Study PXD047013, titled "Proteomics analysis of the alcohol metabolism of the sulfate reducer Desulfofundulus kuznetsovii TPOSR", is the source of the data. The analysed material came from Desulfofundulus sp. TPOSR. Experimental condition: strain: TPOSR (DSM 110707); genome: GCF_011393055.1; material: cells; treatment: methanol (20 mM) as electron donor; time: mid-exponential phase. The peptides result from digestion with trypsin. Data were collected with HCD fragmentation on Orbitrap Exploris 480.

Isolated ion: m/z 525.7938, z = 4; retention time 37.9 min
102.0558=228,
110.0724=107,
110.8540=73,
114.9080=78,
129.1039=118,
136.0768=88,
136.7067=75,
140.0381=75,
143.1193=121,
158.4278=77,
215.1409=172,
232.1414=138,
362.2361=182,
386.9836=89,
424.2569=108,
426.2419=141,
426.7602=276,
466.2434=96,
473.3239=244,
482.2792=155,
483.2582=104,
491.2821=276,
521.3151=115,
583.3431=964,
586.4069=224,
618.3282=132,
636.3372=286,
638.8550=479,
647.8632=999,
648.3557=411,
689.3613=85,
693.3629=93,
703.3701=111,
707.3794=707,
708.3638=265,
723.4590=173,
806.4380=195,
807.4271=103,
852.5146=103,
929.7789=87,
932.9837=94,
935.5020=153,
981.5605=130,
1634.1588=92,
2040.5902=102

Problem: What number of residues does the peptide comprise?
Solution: 19 residues.

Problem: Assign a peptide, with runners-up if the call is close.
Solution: (-17.03)-QLKPADAVEIAEEHLLKGR (prob. 0.99)

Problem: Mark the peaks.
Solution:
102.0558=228 imm E,
110.0724=107 imm H,
110.8540=73 n/a,
114.9080=78 n/a,
129.1039=118 n/a,
136.0768=88 n/a,
136.7067=75 n/a,
140.0381=75 n/a,
143.1193=121 n/a,
158.4278=77 n/a,
215.1409=172 n/a,
232.1414=138 y2,
362.2361=182 y6++,
386.9836=89 n/a,
424.2569=108 n/a,
426.2419=141 n/a,
426.7602=276 y7++,
466.2434=96 n/a,
473.3239=244 y4,
482.2792=155 y8-H2O++,
483.2582=104 n/a,
491.2821=276 y8++,
521.3151=115 b5,
583.3431=964 y10++,
586.4069=224 y5,
618.3282=132 b6-H2O,
636.3372=286 b6,
638.8550=479 y11-H2O++,
647.8632=999 y11++,
648.3557=411 n/a,
689.3613=85 b13++,
693.3629=93 n/a,
703.3701=111 n/a,
707.3794=707 b7,
708.3638=265 n/a,
723.4590=173 y6,
806.4380=195 b8,
807.4271=103 n/a,
852.5146=103 y7,
929.7789=87 n/a,
932.9837=94 n/a,
935.5020=153 b9,
981.5605=130 y8,
1634.1588=92 n/a,
2040.5902=102 n/a

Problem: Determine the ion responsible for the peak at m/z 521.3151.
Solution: The identity of the m/z 521.3151 peak is b5: the first 5 residues (QLKPA), charge 1+.

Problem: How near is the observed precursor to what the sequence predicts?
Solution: The calculated m/z is 525.7917, so the error is +4.1 ppm.